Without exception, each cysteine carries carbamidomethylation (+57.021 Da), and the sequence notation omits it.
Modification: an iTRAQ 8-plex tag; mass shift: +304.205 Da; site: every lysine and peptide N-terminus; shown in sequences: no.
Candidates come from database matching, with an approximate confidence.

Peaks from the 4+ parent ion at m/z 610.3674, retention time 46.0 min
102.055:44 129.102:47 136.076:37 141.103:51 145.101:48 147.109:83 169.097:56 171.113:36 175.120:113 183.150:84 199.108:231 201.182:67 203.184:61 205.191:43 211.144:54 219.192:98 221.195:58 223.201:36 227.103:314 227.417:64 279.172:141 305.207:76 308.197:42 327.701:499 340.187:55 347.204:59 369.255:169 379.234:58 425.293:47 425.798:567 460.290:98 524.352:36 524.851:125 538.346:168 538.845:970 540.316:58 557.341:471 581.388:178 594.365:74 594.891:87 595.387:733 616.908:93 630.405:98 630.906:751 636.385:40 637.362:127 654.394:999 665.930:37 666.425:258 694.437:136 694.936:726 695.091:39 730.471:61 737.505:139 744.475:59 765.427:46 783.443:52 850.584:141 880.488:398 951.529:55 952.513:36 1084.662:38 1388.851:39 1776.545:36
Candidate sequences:
1. KLPELAAGVAPEPPLATR [confident]
PTMs: only the fixed ones | Molecular formula: C97[13C]14H188N28[15N]2O30 | Calculated monoisotopic mass: 2437.4518 Da | Precursor error: -4.6 ppm | Backbone bonds with an ion: 15 of 17 | Measured neutral mass: 2437.440 Da | Order not shown by the fragments: P3-E4, A16-T17
Peak assignments:
654.394 y6
538.845 b4²⁺
630.906 b6²⁺
595.387 b5²⁺
694.936 b8²⁺
425.798 b2²⁺
327.701 y6²⁺
557.341 y5
880.488 y8
227.103 PE internal
666.425 b7²⁺
199.108 PE-CO internal
369.255 b1²⁺
279.172 y5²⁺
850.584 b2
737.505 b1
637.362 y6-NH3
175.120 y1
460.290 y4
183.150 LP-CO internal
744.475 b9²⁺
347.204 y3
540.316 y5-NH3
379.234 PPLA internal
169.097 AP internal
340.187 LPE internal
951.529 y9
211.144 LP internal
783.443 y7
141.103 AP-CO internal
765.427 y7-H2O
102.055 Imm-E
308.197 PPL internal
636.385 y6-H2O
1388.851 b8
171.113 VA internal

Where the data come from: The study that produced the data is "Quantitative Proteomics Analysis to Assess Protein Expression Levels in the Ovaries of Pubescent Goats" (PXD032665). organism=Capra hircus. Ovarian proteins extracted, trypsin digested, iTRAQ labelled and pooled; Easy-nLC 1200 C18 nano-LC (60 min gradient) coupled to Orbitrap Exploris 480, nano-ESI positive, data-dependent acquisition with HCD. The sample: strain: Anhui white goat; material: ovary; itraq mix: prepubertal and pubertal ovaries. Proteins were proteolysed with trypsin.